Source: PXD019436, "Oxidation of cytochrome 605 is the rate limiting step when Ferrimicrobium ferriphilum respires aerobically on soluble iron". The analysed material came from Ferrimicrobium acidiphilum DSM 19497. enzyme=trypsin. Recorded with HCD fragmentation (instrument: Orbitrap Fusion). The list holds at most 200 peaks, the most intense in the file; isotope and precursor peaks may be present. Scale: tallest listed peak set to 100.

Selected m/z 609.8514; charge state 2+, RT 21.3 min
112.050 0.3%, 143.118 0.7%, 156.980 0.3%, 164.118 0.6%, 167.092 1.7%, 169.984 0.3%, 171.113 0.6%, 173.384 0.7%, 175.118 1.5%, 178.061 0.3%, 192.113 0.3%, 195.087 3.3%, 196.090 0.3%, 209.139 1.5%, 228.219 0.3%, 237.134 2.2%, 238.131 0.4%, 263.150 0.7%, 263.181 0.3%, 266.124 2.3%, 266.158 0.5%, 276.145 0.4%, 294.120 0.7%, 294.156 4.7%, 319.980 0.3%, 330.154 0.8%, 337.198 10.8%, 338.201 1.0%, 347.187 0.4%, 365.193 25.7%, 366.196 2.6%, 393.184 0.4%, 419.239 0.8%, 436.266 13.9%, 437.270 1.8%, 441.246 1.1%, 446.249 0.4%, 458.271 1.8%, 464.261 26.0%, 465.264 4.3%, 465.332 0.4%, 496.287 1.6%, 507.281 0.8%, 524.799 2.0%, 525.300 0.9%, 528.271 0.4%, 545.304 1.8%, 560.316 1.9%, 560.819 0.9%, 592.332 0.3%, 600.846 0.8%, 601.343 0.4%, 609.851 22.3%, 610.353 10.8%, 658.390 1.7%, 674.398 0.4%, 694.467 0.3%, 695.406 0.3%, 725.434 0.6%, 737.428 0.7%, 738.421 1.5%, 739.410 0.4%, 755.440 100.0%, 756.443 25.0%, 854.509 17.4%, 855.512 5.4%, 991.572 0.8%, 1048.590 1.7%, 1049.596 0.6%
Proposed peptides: {"VAGHVPLSPSVR": 0.99}
Modifications: none; Calculated monoisotopic mass: 1217.6881 Da; Precursor mass error: +0.2 ppm; Bond coverage: 9 of 11; Order not shown by the fragments: P9-V11
Explained peaks: 143.118 (a(2)+); 167.092 (internal-GH-CO); 171.113 (b(2)+); 175.118 (y(1)+); 195.087 (internal-GH); 196.090 (internal-GH M+1); 209.139 (internal-HV-CO); 237.134 (internal-HV); 266.124 (internal-AGH); 294.156 (internal-GHV); 337.198 (a(4)+); 338.201 (a(4)+ M+1); 365.193 (b(4)+); 366.196 (b(4)+ M+1); 436.266 (a(5)+); 437.270 (a(5)+ M+1); 441.246 (y(4)-NH3+); 446.249 (b(5)-H2O+); 458.271 (y(4)+); 464.261 (b(5)+); 465.264 (b(5)+ M+1); 496.287 (y(9)++); 524.799 (y(10)++); 525.300 (y(10)++ M+1); 545.304 (y(5)+); 560.316 (y(11)++); 560.819 (y(11)++ M+1); 600.846 (prec-H2O++); 601.343 (prec-H2O++ M+1); 609.851 (prec++); 610.353 (prec++ M+1); 658.390 (y(6)+); 674.398 (b(7)+); 737.428 (y(7)-H2O+); 738.421 (y(7)-NH3+); 755.440 (y(7)+); 756.443 (y(7)+ M+1); 854.509 (y(8)+); 855.512 (y(8)+ M+1); 991.572 (y(9)+); 1048.590 (y(10)+); 1049.596 (y(10)+ M+1)